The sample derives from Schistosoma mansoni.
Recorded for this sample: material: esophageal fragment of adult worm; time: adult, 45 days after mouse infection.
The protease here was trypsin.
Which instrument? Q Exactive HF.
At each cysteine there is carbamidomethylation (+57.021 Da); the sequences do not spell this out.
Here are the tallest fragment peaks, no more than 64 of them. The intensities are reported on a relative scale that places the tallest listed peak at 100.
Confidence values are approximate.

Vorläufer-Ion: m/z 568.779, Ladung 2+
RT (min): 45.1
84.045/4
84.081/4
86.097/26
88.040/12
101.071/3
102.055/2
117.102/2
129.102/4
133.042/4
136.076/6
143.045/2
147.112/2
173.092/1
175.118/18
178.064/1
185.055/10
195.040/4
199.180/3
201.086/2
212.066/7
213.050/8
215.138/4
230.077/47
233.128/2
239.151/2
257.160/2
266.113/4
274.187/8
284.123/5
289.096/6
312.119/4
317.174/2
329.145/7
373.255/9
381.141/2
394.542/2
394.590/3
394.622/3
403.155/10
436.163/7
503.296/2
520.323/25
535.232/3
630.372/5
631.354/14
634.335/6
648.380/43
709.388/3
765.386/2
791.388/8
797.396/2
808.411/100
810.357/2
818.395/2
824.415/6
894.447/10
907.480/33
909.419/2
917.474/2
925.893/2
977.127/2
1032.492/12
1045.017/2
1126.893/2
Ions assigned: 84.045 is imm(Q-NH3) | 88.040 is a1 | 101.071 is imm(Q) | 133.042 is imm(C(cam)) | 175.118 is y1 | 212.066 is b2-H2O | 213.050 is b2-NH3 | 230.077 is b2 | 257.160 is y2-NH3 | 274.187 is y2 | 289.096 is int CQ | 312.119 is b3-NH3 | 329.145 is b3 | 373.255 is y3 | 436.163 is int CQF | 503.296 is y4-NH3 | 520.323 is y4 | 535.232 is int VCQF | 631.354 is y5-NH3 | 648.380 is y5 | 791.388 is y6-NH3 | 808.411 is y6 | 907.480 is y7
Ranking:
  DNVCQFVVR [99%]
Modified residues: only the fixed ones
Monoisotopic mass: 1135.5444 Da
Share of listed intensity explained: 69%
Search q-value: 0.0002
Protein match: 40S ribosomal protein S6 (G4LXT2)
Measured neutral mass: 1135.543 Da
Stretches of unproven order: D1-N2